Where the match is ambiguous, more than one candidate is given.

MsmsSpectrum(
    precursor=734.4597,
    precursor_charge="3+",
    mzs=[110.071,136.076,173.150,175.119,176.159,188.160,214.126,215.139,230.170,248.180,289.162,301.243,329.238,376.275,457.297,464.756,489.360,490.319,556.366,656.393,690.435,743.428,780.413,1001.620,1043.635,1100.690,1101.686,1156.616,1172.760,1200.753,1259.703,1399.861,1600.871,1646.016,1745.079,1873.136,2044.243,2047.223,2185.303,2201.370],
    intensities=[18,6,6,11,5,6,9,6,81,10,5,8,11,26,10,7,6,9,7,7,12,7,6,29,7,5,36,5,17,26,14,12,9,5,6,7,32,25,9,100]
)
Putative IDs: {"(+229.16)-VQVMGK(+229.16)VPTISINK(+229.16)": "99%"}
Calculated mass: 2200.3586 Da
Protein match: Adenylyl cyclase-associated protein 1 (CAP1, Q01518)
Protein positions: 399-412
Protein's organism: Homo sapiens
Order not fixed by the main ion series: M4-K6, P8-I10, S11-I12
Fragment assignments: 230.170 (intact tag), 301.243 (a1), 329.238 (b1), 376.275 (y1), 457.297 (b2), 490.319 (y2), 556.366 (b3), 690.435 (y4), 1001.620 (y7), 1100.690 (y8), 1101.686 (b6), 1172.760 (a7), 1200.753 (b7), 1646.016 (y11), 1745.079 (y12), 1873.136 (y13), 2201.370 (prec)

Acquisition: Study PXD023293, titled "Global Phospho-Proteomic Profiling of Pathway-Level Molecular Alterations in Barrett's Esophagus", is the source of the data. Derived from Homo sapiens. Conditions of this sample: material: esophageal biopsy; multiplexed: Barrett's esophagus, paired adjacent normal and non-Barrett's control biopsies. The protease here was trypsin. Tandem mass spectra were obtained on Q Exactive HF-X. These are deconvoluted peaks, so an ion of higher charge, the precursor included, can appear at its 1+ m/z.